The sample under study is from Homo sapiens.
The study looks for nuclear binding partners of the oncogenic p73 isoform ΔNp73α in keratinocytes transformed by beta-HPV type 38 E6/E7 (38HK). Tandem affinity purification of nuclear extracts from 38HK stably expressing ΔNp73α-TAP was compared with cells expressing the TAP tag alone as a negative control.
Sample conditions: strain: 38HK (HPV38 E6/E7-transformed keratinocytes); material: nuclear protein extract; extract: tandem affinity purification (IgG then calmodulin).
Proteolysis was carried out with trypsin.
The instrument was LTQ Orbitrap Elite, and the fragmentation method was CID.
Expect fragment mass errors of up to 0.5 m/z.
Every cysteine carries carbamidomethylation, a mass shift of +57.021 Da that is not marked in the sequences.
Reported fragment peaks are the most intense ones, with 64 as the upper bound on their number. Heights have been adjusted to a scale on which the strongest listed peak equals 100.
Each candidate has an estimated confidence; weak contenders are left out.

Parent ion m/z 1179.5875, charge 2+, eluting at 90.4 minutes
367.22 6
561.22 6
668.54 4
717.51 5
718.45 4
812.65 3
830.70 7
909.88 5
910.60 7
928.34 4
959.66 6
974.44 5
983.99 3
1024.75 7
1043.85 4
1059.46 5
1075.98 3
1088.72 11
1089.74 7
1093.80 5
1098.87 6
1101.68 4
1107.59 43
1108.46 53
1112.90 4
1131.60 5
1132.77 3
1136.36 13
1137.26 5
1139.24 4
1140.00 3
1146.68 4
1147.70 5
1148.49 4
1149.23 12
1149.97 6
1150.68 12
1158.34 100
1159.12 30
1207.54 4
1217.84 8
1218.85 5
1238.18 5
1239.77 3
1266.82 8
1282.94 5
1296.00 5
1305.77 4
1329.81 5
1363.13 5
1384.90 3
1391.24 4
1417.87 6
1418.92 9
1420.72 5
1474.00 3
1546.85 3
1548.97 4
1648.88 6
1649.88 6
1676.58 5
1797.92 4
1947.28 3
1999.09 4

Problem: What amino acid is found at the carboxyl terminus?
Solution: Lysine, K.

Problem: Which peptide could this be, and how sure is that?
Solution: [+43.0058]-TPAVEGLTEAEEEELRAELTK - 0.90

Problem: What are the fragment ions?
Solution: 717.51 is y6; 830.70 is y7; 959.66 is y8; 1088.72 is y9; 1089.74 is y9 iso1; 1107.59 is y20++; 1217.84 is y10; 1218.85 is y10 iso1; 1329.81 is y11-NH3; 1417.87 is y12; 1546.85 is y13; 1797.92 is b16